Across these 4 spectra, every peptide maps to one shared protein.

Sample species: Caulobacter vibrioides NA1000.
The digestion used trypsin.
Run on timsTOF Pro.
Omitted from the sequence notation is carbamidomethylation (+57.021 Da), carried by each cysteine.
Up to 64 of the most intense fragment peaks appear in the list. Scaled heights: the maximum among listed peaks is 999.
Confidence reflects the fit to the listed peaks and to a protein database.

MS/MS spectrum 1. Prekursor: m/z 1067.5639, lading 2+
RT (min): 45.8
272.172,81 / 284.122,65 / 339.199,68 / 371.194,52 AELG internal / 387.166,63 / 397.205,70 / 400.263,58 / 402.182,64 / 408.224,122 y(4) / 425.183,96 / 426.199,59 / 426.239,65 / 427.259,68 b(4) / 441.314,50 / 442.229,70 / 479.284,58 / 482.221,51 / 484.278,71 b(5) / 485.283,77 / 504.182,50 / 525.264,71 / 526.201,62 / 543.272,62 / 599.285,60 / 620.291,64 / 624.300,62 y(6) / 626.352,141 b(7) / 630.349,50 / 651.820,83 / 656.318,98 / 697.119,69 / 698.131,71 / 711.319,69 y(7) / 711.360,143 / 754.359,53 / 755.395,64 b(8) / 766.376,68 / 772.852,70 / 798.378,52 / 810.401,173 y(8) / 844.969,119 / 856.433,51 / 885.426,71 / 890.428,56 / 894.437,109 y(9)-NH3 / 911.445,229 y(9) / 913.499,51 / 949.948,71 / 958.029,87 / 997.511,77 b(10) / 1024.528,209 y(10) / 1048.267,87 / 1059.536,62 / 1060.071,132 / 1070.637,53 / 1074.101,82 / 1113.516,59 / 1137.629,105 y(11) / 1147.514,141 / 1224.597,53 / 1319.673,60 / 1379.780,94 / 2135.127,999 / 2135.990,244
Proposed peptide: IAELGAAEEILLTVSSEGFGK
P(correct): 99%
Alternatives: none in contention

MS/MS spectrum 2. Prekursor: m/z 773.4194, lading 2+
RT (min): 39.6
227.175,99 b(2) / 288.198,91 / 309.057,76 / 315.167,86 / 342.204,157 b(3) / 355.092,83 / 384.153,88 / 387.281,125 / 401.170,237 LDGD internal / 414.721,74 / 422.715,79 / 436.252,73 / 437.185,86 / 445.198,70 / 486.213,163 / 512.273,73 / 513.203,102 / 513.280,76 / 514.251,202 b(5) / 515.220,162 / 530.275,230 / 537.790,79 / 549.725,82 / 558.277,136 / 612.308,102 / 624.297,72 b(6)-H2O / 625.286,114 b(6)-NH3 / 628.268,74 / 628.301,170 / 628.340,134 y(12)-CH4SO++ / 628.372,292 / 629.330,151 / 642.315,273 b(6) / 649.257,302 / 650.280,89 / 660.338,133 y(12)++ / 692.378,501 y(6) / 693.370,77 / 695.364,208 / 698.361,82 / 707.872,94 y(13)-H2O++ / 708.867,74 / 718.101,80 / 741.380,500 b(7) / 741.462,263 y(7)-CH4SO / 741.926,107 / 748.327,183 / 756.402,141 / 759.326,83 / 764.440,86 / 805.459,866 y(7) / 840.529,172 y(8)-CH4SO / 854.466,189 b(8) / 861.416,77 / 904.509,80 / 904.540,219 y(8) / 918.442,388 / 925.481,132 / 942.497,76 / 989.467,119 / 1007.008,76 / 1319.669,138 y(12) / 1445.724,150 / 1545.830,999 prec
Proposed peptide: LLDGDQVISM(+15.99)AVLR
P(correct): 99%
Alternatives: none in contention

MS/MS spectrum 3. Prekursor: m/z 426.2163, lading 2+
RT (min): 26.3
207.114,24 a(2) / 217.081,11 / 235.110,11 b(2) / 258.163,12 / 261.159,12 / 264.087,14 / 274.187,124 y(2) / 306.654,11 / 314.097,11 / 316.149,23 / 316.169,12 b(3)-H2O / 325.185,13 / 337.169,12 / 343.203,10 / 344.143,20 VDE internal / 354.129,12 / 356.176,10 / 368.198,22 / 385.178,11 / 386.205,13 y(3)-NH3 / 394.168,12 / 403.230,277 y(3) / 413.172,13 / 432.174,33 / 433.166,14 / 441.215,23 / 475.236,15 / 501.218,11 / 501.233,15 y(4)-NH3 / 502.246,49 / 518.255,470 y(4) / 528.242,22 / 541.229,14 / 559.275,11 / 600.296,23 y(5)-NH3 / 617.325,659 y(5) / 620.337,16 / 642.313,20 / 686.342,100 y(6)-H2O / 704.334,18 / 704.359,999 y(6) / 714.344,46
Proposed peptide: FSVDEVR
P(correct): 99%
Alternatives: none in contention

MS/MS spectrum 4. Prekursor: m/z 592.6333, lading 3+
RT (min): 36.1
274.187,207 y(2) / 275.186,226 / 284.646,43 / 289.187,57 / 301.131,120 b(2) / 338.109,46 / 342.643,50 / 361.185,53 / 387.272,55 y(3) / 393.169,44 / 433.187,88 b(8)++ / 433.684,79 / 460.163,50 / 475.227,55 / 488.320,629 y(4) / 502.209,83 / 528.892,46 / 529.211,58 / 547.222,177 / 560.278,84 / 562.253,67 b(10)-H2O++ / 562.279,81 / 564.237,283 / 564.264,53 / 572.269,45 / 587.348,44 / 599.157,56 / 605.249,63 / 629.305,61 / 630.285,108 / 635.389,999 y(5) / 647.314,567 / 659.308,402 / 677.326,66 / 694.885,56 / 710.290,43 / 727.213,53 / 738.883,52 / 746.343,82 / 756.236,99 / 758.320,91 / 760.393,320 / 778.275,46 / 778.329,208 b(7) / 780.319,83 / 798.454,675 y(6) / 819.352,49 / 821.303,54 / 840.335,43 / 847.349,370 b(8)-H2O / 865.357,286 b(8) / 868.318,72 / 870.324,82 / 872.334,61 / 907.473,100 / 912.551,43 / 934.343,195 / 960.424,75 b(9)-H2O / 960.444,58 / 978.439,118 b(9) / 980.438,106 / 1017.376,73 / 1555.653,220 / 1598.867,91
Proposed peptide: YHPHGDASIYFTLVR
P(correct): 99%
Alternatives: none in contention

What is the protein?
DNA gyrase subunit A (gyrA, A0A0H3C8L4).

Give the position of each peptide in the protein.
YHPHGDASIYFTLVR (86-100), FSVDEVR (709-715), LLDGDQVISMAVLR (730-743), IAELGAAEEILLTVSSEGFGK (795-815).

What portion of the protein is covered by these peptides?
The coverage comes to 57 of 919 residues, or 6%.